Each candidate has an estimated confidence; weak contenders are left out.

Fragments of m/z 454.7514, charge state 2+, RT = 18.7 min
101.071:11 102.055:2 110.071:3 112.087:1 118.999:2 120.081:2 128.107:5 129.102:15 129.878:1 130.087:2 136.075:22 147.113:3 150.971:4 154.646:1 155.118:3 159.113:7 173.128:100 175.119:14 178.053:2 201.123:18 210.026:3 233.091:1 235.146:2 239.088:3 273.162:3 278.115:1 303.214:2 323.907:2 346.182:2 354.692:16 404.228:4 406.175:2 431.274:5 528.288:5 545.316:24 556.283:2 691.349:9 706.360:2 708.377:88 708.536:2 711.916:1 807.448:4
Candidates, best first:
  TVYNQKR | 0.99
Theoretical neutral mass: 907.4876 Da; Matched intensity: 82%; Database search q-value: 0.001; Precursor neutral mass: 907.488 Da; Peptide ends: one end was not made by the enzyme
Peak assignments:
175.119	y1 +R
303.214	y2 +K
431.274	y3 +Q
545.316	y4 +N
273.162	y4(2+)
708.377	y5 +Y
354.692	y5(2+)
807.448	y6 +V
404.228	y6(2+)
201.123	b2 +TV
528.288	y4-17
691.349	y5-17
173.128	a2
278.115	int(YN)
406.175	int(YNQ)
101.071	imm. Q
112.087	imm. R-17
136.075	imm. Y

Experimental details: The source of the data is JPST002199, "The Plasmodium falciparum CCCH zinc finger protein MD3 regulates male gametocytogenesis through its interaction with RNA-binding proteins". Experimental condition: organism: Plasmodium falciparum. Proteolysis: trypsin. These are HCD spectra.